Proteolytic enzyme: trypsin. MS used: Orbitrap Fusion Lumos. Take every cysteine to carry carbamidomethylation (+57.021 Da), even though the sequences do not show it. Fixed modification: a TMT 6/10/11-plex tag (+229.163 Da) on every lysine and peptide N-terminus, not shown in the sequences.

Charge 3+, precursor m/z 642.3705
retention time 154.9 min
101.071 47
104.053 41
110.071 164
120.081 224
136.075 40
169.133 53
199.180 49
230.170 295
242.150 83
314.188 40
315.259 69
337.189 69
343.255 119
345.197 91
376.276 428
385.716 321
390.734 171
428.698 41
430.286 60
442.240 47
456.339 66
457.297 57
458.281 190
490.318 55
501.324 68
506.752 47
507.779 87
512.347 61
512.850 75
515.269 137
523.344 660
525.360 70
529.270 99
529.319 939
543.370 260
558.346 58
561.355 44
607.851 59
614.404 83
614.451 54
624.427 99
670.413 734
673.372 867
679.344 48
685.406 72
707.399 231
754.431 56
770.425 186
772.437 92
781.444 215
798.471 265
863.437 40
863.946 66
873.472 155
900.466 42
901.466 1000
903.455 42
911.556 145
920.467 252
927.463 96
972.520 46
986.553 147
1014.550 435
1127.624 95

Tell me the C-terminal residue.
Lysine, symbol K.

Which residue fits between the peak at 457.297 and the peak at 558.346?
Here the gap is 101.049, a match for threonine (T) with its residue mass of 101.048.

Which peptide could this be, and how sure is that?
LNTDPMLLQFFK
Certainty: 0.99

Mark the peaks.
| m/z | ion |
|---|---|
| 376.276 | y1 |
| 523.344 | y2 |
| 670.413 | y3 |
| 798.471 | y4 |
| 911.556 | y5 |
| 343.255 | b1 |
| 457.297 | b2 |
| 558.346 | b3 |
| 673.372 | b4 |
| 770.425 | b5 |
| 901.466 | b6 |
| 1014.550 | b7 |
| 1127.624 | b8 |
| 781.444 | y4-NH3 |
| 315.259 | a1 |
| 873.472 | a6 |
| 986.553 | a7 |
| 242.150 | internal LQ |
| 101.071 | imm(Q) |
| 104.053 | imm(M) |
| 120.081 | imm(F) |
| 230.170 | whole tag |